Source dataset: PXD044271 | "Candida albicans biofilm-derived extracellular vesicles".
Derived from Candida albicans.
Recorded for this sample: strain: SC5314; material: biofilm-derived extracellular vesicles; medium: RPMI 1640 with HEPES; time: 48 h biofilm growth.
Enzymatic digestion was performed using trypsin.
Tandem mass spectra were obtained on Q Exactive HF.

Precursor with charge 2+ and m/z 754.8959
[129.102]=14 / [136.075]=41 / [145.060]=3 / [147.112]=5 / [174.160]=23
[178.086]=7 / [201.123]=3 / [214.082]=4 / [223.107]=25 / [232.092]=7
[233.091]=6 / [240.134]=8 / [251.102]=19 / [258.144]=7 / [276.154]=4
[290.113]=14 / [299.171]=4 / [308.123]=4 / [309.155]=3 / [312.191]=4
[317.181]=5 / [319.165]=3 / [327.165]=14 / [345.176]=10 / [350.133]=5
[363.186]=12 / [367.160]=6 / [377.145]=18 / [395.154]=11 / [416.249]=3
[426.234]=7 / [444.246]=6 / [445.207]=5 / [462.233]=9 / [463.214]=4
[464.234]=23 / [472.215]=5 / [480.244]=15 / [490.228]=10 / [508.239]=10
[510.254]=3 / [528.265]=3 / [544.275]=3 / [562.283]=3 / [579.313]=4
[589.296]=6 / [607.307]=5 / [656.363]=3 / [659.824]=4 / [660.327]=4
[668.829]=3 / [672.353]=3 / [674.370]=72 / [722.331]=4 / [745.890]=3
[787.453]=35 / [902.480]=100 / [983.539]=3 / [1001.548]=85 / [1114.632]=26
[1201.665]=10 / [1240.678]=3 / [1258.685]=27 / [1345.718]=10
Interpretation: YSGSLVDLPITSEK, probability 0.99
Modifications: none
Elemental formula: C67H109N15O24
Error: +0.2 ppm
Share of listed intensity explained: 83%
Organism: Candida albicans
Peak identities:
- y1-H2O, 129.10
- Imm-Y, 136.08
- internal-SG, 145.06
- y1, 147.11
- internal-SL, 201.12
- internal-SGS-H2O, 214.08
- a2, 223.11
- internal-SGS, 232.09
- b2-H2O, 233.09
- b2, 251.10
- y2-H2O, 258.14
- y2, 276.15
- b3-H2O, 290.11
- b3, 308.12
- internal-PIT, 312.19
- y3-H2O, 345.18
- y3, 363.19
- a4, 367.16
- b4-H2O, 377.15
- b4, 395.15
- y4, 464.23
- a5, 480.24
- b5-H2O, 490.23
- b5, 508.24
- internal-PITSE, 528.27
- a6, 579.31
- b6-H2O, 589.30
- b6, 607.31
- y6-H2O, 656.36
- y6, 674.37
- b7, 722.33
- parent-H2O++, 745.89
- y7, 787.45
- y8, 902.48
- y9-H2O, 983.54
- y9, 1001.55
- y10, 1114.63
- y11, 1201.67
- y12-H2O, 1240.68
- y12, 1258.69
- y13, 1345.72